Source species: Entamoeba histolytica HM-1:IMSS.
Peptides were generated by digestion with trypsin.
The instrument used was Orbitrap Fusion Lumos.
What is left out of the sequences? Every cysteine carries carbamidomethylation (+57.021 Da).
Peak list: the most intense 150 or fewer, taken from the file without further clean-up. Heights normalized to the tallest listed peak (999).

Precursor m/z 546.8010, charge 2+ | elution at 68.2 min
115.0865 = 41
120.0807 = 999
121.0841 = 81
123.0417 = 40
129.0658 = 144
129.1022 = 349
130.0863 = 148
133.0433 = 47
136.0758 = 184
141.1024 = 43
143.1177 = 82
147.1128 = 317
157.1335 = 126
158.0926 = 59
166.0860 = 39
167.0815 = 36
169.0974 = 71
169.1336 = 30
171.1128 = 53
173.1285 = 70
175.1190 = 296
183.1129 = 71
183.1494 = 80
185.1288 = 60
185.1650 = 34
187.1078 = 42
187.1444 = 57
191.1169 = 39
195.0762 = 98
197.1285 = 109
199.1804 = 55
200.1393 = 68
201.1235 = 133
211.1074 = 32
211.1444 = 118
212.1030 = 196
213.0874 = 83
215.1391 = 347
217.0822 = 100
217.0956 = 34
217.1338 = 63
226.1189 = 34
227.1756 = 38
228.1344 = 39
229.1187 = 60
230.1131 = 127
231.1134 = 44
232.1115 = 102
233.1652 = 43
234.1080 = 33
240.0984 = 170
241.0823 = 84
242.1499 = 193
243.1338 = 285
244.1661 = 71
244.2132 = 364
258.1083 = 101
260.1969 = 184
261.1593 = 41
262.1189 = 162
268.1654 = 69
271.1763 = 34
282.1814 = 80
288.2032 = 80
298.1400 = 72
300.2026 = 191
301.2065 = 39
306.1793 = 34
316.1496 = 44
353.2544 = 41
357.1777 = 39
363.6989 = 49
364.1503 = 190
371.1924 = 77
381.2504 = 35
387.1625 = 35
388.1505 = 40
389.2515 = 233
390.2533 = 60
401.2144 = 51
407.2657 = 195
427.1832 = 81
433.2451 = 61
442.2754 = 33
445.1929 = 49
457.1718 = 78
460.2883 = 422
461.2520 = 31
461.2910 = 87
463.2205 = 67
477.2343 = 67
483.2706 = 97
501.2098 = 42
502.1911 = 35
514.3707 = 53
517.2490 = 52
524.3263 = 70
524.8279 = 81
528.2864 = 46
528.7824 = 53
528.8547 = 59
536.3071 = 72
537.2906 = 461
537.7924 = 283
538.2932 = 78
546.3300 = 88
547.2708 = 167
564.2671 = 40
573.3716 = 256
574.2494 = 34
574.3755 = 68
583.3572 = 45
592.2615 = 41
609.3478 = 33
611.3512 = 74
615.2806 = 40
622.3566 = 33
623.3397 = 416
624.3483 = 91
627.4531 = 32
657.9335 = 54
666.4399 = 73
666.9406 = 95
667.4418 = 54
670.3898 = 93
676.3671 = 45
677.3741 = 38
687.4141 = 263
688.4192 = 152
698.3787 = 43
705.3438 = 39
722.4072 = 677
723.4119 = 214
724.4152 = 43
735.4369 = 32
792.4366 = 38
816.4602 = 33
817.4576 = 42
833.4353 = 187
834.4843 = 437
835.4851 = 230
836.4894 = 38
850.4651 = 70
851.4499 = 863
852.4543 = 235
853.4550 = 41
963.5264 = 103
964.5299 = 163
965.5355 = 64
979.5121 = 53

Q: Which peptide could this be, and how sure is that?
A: GAIEVSEFLK [99%]

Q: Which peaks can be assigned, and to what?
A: 120.0807 is imm F | 851.4499 is y7 | 722.4072 is y6 | 623.3397 is y5 | 129.1022 is y1-H2O | 147.1128 is y1 | 852.4543 is y7 isotope | 389.2515 is y3-H2O | 723.4119 is y6 isotope | 407.2657 is y3 | 242.1499 is b3 | 364.1503 is SEF internal | 833.4353 is y7-H2O | 260.1969 is y2 | 964.5299 is y8 | 130.0863 is y1-NH3 | 129.0658 is b2 | 624.3483 is y5 isotope | 121.0841 is imm F isotope | 371.1924 is b4 | 298.1400 is EVS-H2O internal | 536.3071 is y4 | 463.2205 is VSEF internal | 477.2343 is SEFL internal | 965.5355 is y8 isotope | 390.2533 is y3-H2O isotope | 445.1929 is EVSE internal | 316.1496 is EVS internal | 724.4152 is y6 2nd isotope | 853.4550 is y7 2nd isotope